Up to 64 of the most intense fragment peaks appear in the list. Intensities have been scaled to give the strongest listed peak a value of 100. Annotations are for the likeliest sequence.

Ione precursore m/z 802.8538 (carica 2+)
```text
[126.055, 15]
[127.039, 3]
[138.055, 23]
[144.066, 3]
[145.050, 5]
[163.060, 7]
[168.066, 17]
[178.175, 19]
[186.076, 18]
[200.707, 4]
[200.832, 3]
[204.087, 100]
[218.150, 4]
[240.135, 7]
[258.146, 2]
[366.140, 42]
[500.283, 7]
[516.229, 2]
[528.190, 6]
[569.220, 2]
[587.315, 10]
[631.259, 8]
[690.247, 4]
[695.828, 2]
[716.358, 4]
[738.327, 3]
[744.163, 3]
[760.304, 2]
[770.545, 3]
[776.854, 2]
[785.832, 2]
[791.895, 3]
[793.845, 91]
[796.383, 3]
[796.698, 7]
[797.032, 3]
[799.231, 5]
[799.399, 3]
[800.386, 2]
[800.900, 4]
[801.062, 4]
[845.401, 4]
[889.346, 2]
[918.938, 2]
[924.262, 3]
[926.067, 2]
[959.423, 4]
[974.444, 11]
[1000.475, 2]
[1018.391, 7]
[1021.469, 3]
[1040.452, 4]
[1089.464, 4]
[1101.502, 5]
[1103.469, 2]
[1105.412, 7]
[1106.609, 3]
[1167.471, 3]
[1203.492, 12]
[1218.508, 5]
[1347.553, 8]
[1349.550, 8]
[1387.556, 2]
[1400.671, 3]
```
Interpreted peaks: 218.150 is y2 | 500.283 is y5 | 587.315 is y6 | 716.358 is y7 | 845.401 is y8 | 974.444 is y9 | 1089.464 is y10 | 1218.508 is y11 | 1347.553 is y12 | 738.327 is y13^2 | 258.146 is b2 | 516.229 is b4 | 631.259 is b5 | 760.304 is b6 | 889.346 is b7 | 1018.391 is b8 | 1105.412 is b9 | 1387.556 is b12 | 240.135 is b2-H2O | 793.845 is parent-H2O^2
Interpretation: EKEEDEEESPGQAK
Estimated probability: 0.99
Also possible: none
Formula: C64H101N17O31
Calculated mass: 1603.6849 Da
Cleavages seen: 10 of 13
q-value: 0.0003
Protein: Calreticulin (Calr, P14211)
Position in protein: 400-413
Observed mass: 1603.693 Da
Stretches of unproven order: P10-Q12, A13-K14

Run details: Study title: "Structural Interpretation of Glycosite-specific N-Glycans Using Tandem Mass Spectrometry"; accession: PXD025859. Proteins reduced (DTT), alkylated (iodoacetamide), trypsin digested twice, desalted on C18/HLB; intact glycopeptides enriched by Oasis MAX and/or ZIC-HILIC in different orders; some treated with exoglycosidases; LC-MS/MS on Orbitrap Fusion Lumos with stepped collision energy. The sample: organism: Mus musculus; material: brain; treatment: sialidase. Proteolysis was carried out with trypsin. The measurements used Orbitrap Fusion Lumos as the mass spectrometer and HCD for fragmentation.